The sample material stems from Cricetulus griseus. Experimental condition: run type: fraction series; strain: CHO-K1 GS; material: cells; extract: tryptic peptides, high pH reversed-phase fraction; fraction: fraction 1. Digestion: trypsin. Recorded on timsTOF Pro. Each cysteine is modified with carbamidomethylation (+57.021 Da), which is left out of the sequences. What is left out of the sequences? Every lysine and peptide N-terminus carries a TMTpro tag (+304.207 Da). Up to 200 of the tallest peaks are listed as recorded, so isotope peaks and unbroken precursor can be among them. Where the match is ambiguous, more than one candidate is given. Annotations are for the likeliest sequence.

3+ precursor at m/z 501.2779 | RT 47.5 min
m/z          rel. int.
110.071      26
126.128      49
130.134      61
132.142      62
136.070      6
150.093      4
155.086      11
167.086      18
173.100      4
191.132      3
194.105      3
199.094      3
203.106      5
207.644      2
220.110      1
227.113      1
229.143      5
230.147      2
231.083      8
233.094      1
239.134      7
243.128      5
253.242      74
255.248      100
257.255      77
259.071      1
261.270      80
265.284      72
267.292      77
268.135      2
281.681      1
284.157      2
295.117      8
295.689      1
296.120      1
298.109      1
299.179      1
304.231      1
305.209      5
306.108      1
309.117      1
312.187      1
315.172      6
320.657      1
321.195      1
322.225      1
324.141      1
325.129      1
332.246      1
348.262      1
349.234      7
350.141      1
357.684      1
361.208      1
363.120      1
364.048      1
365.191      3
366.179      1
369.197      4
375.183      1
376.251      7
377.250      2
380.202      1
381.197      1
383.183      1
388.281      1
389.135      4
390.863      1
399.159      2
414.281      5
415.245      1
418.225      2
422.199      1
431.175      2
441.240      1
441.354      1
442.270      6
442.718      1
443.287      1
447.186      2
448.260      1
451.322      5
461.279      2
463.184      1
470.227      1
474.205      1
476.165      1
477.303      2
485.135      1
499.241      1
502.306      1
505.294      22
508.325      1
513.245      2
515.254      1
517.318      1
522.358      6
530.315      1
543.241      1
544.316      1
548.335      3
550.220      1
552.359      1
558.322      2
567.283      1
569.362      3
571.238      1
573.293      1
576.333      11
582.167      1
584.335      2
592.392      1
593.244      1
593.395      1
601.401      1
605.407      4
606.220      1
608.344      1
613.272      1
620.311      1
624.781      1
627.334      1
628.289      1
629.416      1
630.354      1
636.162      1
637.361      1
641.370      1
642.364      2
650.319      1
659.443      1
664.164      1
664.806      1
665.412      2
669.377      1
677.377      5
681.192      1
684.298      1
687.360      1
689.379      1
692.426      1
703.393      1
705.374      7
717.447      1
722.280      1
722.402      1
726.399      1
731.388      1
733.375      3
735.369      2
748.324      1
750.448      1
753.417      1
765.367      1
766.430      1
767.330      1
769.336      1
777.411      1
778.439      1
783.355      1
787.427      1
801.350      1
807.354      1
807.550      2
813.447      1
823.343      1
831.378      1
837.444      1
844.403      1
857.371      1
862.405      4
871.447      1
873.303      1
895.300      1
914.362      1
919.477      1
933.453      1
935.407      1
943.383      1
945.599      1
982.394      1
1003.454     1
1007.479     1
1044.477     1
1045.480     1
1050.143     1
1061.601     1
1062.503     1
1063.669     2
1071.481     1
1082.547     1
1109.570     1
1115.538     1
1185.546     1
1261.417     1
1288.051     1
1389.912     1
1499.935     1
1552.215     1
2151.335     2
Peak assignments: reporter (126.13) | reporter (130.13) | reporter (132.14) | b1 (376.25) | y1 (451.32) | a2 (477.30) | b2 (505.29) | y2 (522.36) | a3 (548.34) | b3-18 (558.32) | b3 (576.33) | a4 (677.38) | b4-18 (687.36) | b4 (705.37)
Candidates:
1. AEAEQM[+15.9949]AK 90%
PTMs: oxidation on M6
Elemental formula: C51[13C]14H110N12[15N]4O21S
Precursor error: +1.0 ppm
Bond coverage: 6 of 7
Precursor neutral mass: 1500.812 Da